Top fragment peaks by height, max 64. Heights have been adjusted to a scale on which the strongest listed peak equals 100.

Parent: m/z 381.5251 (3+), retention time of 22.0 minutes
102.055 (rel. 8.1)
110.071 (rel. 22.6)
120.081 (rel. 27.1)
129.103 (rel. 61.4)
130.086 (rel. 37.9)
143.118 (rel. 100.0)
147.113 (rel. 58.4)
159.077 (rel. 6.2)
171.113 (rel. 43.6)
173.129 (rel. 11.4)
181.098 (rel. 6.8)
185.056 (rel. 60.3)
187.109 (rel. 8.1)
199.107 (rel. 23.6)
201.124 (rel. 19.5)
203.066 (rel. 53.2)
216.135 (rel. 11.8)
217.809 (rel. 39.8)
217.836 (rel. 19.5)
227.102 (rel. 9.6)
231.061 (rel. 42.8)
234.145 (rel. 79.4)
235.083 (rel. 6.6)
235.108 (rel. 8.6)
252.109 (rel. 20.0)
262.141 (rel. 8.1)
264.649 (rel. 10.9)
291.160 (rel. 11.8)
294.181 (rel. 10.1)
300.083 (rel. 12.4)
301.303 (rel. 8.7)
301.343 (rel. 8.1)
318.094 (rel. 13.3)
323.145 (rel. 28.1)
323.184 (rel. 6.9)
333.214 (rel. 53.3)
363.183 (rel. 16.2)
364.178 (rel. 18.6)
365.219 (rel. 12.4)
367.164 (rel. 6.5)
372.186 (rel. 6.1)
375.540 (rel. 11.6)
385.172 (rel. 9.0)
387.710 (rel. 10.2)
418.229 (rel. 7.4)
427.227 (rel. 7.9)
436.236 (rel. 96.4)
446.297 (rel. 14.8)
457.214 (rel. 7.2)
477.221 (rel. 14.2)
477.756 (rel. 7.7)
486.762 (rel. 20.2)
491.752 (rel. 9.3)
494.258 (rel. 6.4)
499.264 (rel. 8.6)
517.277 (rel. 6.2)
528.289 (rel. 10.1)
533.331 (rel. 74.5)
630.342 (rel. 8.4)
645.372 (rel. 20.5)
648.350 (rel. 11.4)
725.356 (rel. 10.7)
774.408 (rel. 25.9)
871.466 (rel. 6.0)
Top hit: NHAPGATEAFK (99%)
Modifications: none
Formula: C50H75N15O16
Theoretical neutral mass: 1141.5516 Da
Explained intensity: 22%
Observed mass: 1141.553 Da
Annotated peaks: [(102.055, "E immonium"), (110.071, "H immonium"), (120.081, "F immonium"), (129.103, "y1-H2O"), (130.086, "y1-NH3"), (147.113, "y1"), (235.083, "b2-NH3"), (252.109, "b2"), (294.181, "y2"), (323.145, "b3"), (365.219, "y3"), (477.221, "b5"), (494.258, "y4")]

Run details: Species sampled: Mus musculus. The sample: strain: C57BL/10J; extract: SDS lysate, MED FASP LysC and trypsin digest. The proteins had been digested by trypsin. Instrument used: Q Exactive HF. Fragmentation used: HCD.